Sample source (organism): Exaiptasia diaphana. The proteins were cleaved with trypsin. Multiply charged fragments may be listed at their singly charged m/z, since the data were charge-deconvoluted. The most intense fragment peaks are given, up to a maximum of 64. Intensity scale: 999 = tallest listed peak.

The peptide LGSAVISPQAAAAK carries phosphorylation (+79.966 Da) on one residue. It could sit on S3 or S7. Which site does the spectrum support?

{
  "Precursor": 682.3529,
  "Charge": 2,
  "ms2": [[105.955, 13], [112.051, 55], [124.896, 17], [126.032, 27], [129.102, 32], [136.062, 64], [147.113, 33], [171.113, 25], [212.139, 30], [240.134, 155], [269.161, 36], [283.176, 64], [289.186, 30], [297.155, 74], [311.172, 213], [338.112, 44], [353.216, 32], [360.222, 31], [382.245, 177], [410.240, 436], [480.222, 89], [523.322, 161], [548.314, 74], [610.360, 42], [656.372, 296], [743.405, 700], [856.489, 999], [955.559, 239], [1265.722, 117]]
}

Ion(s) y8 at 743.405, y9 at 856.489 and y10 at 955.559: match for S3, no match for S7. The modification is assigned to S3: LGS[Phospho]AVISPQAAAAK.

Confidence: 99%
Assignments: 129.10 = y1-H2O, 147.11 = y1, 171.11 = b2, 240.13 = b3-H3PO4, 289.19 = y3, 297.16 = int. PQA, 311.17 = b4-H3PO4, 338.11 = b3, 360.22 = y4, 410.24 = b5-H3PO4, 523.32 = b6-H3PO4, 548.31 = y12-H3PO4++, 610.36 = b7-H3PO4, 656.37 = y7, 743.41 = y8, 856.49 = y9, 955.56 = y10